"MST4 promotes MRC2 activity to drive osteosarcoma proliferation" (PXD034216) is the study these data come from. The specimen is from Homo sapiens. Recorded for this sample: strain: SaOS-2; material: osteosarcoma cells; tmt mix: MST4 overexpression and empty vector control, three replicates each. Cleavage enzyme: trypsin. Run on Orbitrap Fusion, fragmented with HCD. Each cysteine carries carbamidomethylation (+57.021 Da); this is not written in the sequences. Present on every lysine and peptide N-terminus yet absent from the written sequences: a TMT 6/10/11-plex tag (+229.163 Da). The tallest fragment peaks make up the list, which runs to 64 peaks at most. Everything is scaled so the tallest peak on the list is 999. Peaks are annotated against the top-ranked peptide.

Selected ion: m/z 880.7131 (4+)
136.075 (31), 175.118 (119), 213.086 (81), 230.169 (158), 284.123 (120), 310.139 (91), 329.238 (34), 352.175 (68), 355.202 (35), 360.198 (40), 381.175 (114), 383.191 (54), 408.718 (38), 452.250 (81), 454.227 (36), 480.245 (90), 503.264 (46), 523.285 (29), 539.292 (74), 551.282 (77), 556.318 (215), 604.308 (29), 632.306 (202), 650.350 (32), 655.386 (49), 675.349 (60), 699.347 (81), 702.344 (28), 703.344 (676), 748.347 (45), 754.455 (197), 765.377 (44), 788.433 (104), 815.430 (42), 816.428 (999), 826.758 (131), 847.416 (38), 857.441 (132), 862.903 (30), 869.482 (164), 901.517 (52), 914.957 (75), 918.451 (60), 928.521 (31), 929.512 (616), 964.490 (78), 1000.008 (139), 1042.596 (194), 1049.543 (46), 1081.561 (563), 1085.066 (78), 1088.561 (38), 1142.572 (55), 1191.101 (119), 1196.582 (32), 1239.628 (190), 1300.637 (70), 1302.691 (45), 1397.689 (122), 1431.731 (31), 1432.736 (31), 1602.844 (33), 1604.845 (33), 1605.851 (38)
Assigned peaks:
175.118 → y1
360.198 → y3
556.318 → y5
655.386 → y6
754.455 → y7
869.482 → y8
1081.561 → y10
1196.582 → y11
857.441 → y13^2
914.957 → y14^2
964.490 → y15^2
1000.008 → y16^2
1049.543 → y17^2
1085.066 → y18^2
1142.572 → y19^2
1191.101 → y20^2
1239.628 → y21^2
826.758 → y21^3
503.264 → b3
632.306 → b4
703.344 → b5
816.428 → b6
929.512 → b7
1042.596 → b8
539.292 → y5-NH3
604.308 → a4
675.349 → a5
788.433 → a6
901.517 → a7
213.086 → internal-PD
284.123 → internal-PDA
310.139 → internal-PPD
381.175 → internal-PPDA
383.191 → internal-PDAV
454.227 → internal-PDAVA
480.245 → internal-PPDAV
551.282 → internal-PPDAVA
748.347 → internal-DCKD
230.169 → tag ion
Rank 1: SGEEALIIPPDAVAVDCKDPDDVVPVGQR
Estimated confidence: 99%
Other contenders: none
Mods: only the fixed ones
Intensity explained: 85%
Bond coverage: 22 of 28
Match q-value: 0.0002
Taxon: Homo sapiens
Precursor neutral mass: 3518.823 Da
Residues whose order the peaks leave open: S1-E3, C17-K18, P20-D21, P25-V26, G27-Q28